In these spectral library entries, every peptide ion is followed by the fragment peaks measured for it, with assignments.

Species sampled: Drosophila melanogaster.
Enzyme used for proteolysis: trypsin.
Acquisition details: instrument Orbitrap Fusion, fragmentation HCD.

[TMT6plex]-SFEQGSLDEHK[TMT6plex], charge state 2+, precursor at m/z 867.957
173.150, Intensität 6; 176.160, Intensität 5; 186.153, Intensität 5; 188.160, Intensität 5; 230.170, Intensität 100 [intact tag]
289.207, Intensität 12 [a1]; 317.202, Intensität 32 [b1]; 376.275, Intensität 58 [y1]; 418.249, Intensität 4; 436.275, Intensität 12 [a2]
446.244, Intensität 8; 464.270, Intensität 19 [b2]; 513.334, Intensität 50 [y2]; 565.318, Intensität 16 [a3]; 593.313, Intensität 39 [b3]
605.382, Intensität 8; 610.339, Intensität 6; 614.370, Intensität 6; 624.366, Intensität 13 [y3-18]; 642.377, Intensität 46 [y3]
693.376, Intensität 11 [a4]; 721.371, Intensität 22 [b4]; 757.404, Intensität 17 [y4]; 778.393, Intensität 12 [b5]; 790.398, Intensität 4
791.446, Intensität 4; 801.474, Intensität 7; 803.482, Intensität 5; 836.469, Intensität 19; 837.430, Intensität 8 [a6]
847.414, Intensität 5 [b6-18]; 858.951, Intensität 9 [p-18^2+]; 859.454, Intensität 11 [p-18^2+ isotope]; 865.425, Intensität 20 [b6]; 870.488, Intensität 8 [y5]
947.535, Intensität 3; 950.514, Intensität 5 [a7]; 957.519, Intensität 8 [y6]; 978.509, Intensität 10 [b7]; 996.530, Intensität 3 [y7-18]
1014.541, Intensität 20 [y7]; 1030.571, Intensität 3; 1075.525, Intensität 4 [b8-18]; 1093.535, Intensität 59 [b8]; 1124.589, Intensität 3 [y8-18]
1125.573, Intensität 9 [y8-17]; 1142.599, Intensität 7 [y8]; 1194.583, Intensität 7 [a9]; 1222.579, Intensität 24 [b9]; 1226.694, Intensität 5
1271.641, Intensität 6 [y9]; 1331.644, Intensität 6 [a10]; 1359.637, Intensität 10 [b10]; 1377.649, Intensität 8; 1418.716, Intensität 4 [y10]
1419.715, Intensität 4 [y10 isotope]; 1505.741, Intensität 7; 1559.763, Intensität 6; 1560.762, Intensität 6; 1561.770, Intensität 7
1562.772, Intensität 8; 1576.778, Intensität 11; 1577.780, Intensität 21; 1579.785, Intensität 29
Estimated confidence: near certain

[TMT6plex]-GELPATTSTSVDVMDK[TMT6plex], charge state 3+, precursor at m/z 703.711
159.113, Intensität 5 [SV-28 internal]; 161.092, Intensität 3 [TS-28 internal]; 167.082, Intensität 4; 169.097, Intensität 3 [PA internal]; 171.077, Intensität 15 [TS-18 internal]
175.119, Intensität 5; 185.092, Intensität 7; 187.108, Intensität 10 [SV internal]; 189.087, Intensität 6 [TS internal]; 215.103, Intensität 4 [VD internal]
230.170, Intensität 42 [intact tag]; 240.098, Intensität 6; 248.181, Intensität 5; 252.134, Intensität 12 [PAT-18 internal]; 254.113, Intensität 7
258.108, Intensität 4; 270.145, Intensität 5 [PAT internal]; 272.124, Intensität 3; 287.192, Intensität 3 [b1]; 302.135, Intensität 8 [SVD internal]
313.689, Intensität 16; 349.208, Intensität 6; 376.276, Intensität 70 [y1]; 376.729, Intensität 5; 388.239, Intensität 5 [a2]
390.726, Intensität 11; 399.732, Intensität 10; 403.182, Intensität 3 [TSVD internal]; 416.234, Intensität 33 [b2]; 427.253, Intensität 4
432.245, Intensität 19; 441.250, Intensität 27; 454.193, Intensität 3; 466.755, Intensität 4; 475.761, Intensität 8
484.766, Intensität 9; 487.308, Intensität 7; 491.303, Intensität 50 [y2]; 501.323, Intensität 13 [a3]; 517.279, Intensität 3
529.318, Intensität 100 [b3]; 551.790, Intensität 3; 600.392, Intensität 7; 622.343, Intensität 70 [y3]; 626.371, Intensität 8 [b4]
661.833, Intensität 3; 669.414, Intensität 11 [a5]; 671.869, Intensität 3; 697.409, Intensität 70 [b5]; 721.412, Intensität 27 [y4]
754.430, Intensität 5; 770.461, Intensität 6 [a6]; 780.446, Intensität 23 [b6-18]; 798.456, Intensität 33 [b6]; 836.439, Intensität 42 [y5]
855.477, Intensität 3; 881.494, Intensität 9 [b7-18]; 899.504, Intensität 14 [b7]; 935.508, Intensität 10 [y6]; 968.526, Intensität 7 [b8-18]
986.536, Intensität 7 [b8]; 1022.540, Intensität 8 [y7]; 1156.606, Intensität 7 [b10-18]; 1157.608, Intensität 7 [b10-18 isotope]
Estimated confidence: near certain

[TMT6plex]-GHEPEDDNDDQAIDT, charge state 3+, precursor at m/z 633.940
120.066, Intensität 10 [y1]; 157.134, Intensität 5; 175.119, Intensität 5; 199.108, Intensität 4 [EP-28 internal]; 217.082, Intensität 28 [y2-18]
227.103, Intensität 6 [EP internal]; 229.118, Intensität 6 [ID internal]; 230.077, Intensität 4 [DN internal]; 230.170, Intensität 23 [intact tag]; 231.061, Intensität 5 [DD internal]
235.092, Intensität 13 [y2]; 248.181, Intensität 8; 277.150, Intensität 4 [b3^2+]; 287.192, Intensität 8 [b1]; 325.676, Intensität 10 [b4^2+]
342.129, Intensität 7 [PED internal]; 345.104, Intensität 4 [DDN internal]; 359.213, Intensität 5; 376.200, Intensität 4; 376.276, Intensität 34
390.198, Intensität 9 [b5^2+]; 396.255, Intensität 11 [a2]; 424.250, Intensität 38 [b2]; 447.711, Intensität 14 [b6^2+]; 457.156, Intensität 9 [PEDD internal]
460.131, Intensität 4 [DDND internal]; 505.224, Intensität 20 [b7^2+]; 525.298, Intensität 16 [a3]; 526.770, Intensität 6; 543.321, Intensität 5
553.293, Intensität 95 [b3]; 559.805, Intensität 4; 560.306, Intensität 28; 562.246, Intensität 12 [b8^2+]; 562.748, Intensität 14 [b8^2+ isotope]
570.345, Intensität 100; 602.774, Intensität 5; 610.754, Intensität 4 [b9-18^2+]; 611.249, Intensität 8 [b9-17^2+]; 619.760, Intensität 19 [b9^2+]
620.261, Intensität 23 [b9^2+ isotope]; 659.320, Intensität 8; 668.268, Intensität 8 [b10-18^2+]; 668.765, Intensität 12 [b10-17^2+]; 677.274, Intensität 25 [b10^2+]
677.775, Intensität 36 [b10^2+ isotope]; 685.786, Intensität 8; 686.227, Intensität 7 [PEDDND internal]; 686.287, Intensität 11; 700.346, Intensität 6
732.793, Intensität 4 [b11-17^2+]; 733.291, Intensität 5 [b11-17^2+ isotope]; 741.302, Intensität 3 [b11^2+]; 741.804, Intensität 7; 744.336, Intensität 13
751.394, Intensität 4 [a5]; 779.389, Intensität 11 [b5]; 801.253, Intensität 9; 818.280, Intensität 4; 893.383, Intensität 4
894.416, Intensität 9 [b6]; 1009.443, Intensität 7 [b7]; 1353.540, Intensität 5 [b10]; 1354.542, Intensität 7 [b10 isotope]
Estimated confidence: near certain

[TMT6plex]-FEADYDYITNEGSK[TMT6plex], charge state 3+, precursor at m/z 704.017
136.076, Intensität 56 [imm. Y]; 171.076, Intensität 1; 176.160, Intensität 1; 181.061, Intensität 1; 188.160, Intensität 1
198.087, Intensität 1 [TN-18 internal]; 199.071, Intensität 3; 215.139, Intensität 3 [IT internal]; 216.098, Intensität 7 [TN internal]; 226.082, Intensität 3 [NE-18 internal]
230.170, Intensität 25 [intact tag]; 244.093, Intensität 3 [NE internal]; 249.160, Intensität 2; 251.102, Intensität 4 [DY-28 internal]; 276.134, Intensität 2
277.118, Intensität 2; 279.097, Intensität 6 [DY internal]; 328.114, Intensität 2; 345.140, Intensität 2 [TNE internal]; 349.243, Intensität 3 [a1]
360.192, Intensität 1; 376.275, Intensität 20 [y1]; 377.238, Intensität 7 [b1]; 394.124, Intensität 1 [DYD internal]; 463.308, Intensität 17 [y2]
478.286, Intensität 3 [a2]; 502.319, Intensität 2 [y3-18]; 506.281, Intensität 14 [b2]; 515.303, Intensität 2; 520.329, Intensität 53 [y3]
549.324, Intensität 2 [a3]; 577.318, Intensität 10 [b3]; 620.361, Intensität 2; 631.361, Intensität 7 [y4-18]; 644.345, Intensität 2
649.372, Intensität 17 [y4]; 659.356, Intensität 2; 674.338, Intensität 1 [b4-18]; 692.345, Intensität 51 [b4]; 728.376, Intensität 1
746.388, Intensität 5 [y5-17]; 763.415, Intensität 15 [y5]; 772.404, Intensität 3; 774.383, Intensität 1; 827.414, Intensität 2 [a5]
829.425, Intensität 3; 846.454, Intensität 2 [y6-18]; 847.435, Intensität 8 [y6-17]; 855.406, Intensität 8 [b5]; 864.463, Intensität 18 [y6]
872.435, Intensität 2; 873.450, Intensität 4; 898.451, Intensität 3; 952.426, Intensität 2 [b6-18]; 960.519, Intensität 1 [y7-17]
969.433, Intensität 2; 970.436, Intensität 100 [b6]; 977.547, Intensität 1 [y7]; 986.536, Intensität 1; 1105.504, Intensität 7 [a7]
1133.499, Intensität 19 [b7]; 1134.502, Intensität 20 [b7 isotope]; 1246.584, Intensität 1 [b8]; 1247.587, Intensität 2 [b8 isotope]
Estimated confidence: near certain

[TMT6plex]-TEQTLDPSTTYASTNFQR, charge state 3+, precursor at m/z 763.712
136.076, Intensität 13 [imm. Y]; 157.097, Intensität 6 [PS-28 internal]; 167.081, Intensität 6 [PS-18 internal]; 175.119, Intensität 11 [y1]; 185.092, Intensität 12 [PS internal]
207.113, Intensität 2; 213.087, Intensität 2 [DP internal]; 229.118, Intensität 2 [LD internal]; 230.170, Intensität 15 [intact tag]; 237.123, Intensität 5 [TY-28 internal]
248.180, Intensität 2; 250.118, Intensität 6; 265.118, Intensität 2 [TY internal]; 268.129, Intensität 8; 276.133, Intensität 2 [FQ internal]
282.108, Intensität 3; 286.151, Intensität 4 [y2-17]; 303.177, Intensität 4 [y2]; 325.150, Intensität 2; 331.217, Intensität 5 [b1]
336.181, Intensität 2; 351.166, Intensität 6; 369.176, Intensität 3; 376.275, Intensität 5; 378.726, Intensität 2
432.265, Intensität 3 [a2]; 433.218, Intensität 3 [y3-17]; 450.248, Intensität 3 [y3]; 460.260, Intensität 13 [b2]; 477.286, Intensität 3
489.359, Intensität 4; 547.261, Intensität 3 [y4-17]; 560.323, Intensität 4 [a3]; 564.288, Intensität 6 [y4]; 588.318, Intensität 23 [b3]
601.653, Intensität 3; 645.340, Intensität 5; 661.371, Intensität 6 [a4]; 665.336, Intensität 8 [y5]; 671.355, Intensität 10 [b4-18]
674.355, Intensität 3; 689.366, Intensität 32 [b4]; 731.412, Intensität 10; 731.914, Intensität 12; 752.368, Intensität 31 [y6]
774.455, Intensität 5 [a5]; 784.440, Intensität 3 [b5-18]; 802.450, Intensität 17 [b5]; 805.394, Intensität 3 [y7-18]; 819.476, Intensität 2
823.405, Intensität 40 [y7]; 845.493, Intensität 3; 899.466, Intensität 3 [b6-18]; 916.474, Intensität 2; 917.477, Intensität 100 [b6]
986.468, Intensität 25 [y8]; 1083.550, Intensität 3 [b8-18]; 1087.515, Intensität 13 [y9]; 1101.561, Intensität 4 [b8]; 1188.562, Intensität 6 [y10]
1239.574, Intensität 3; 1275.594, Intensität 5 [y11]; 1285.649, Intensität 2 [b10-18]; 1372.645, Intensität 7 [y12]
Estimated confidence: near certain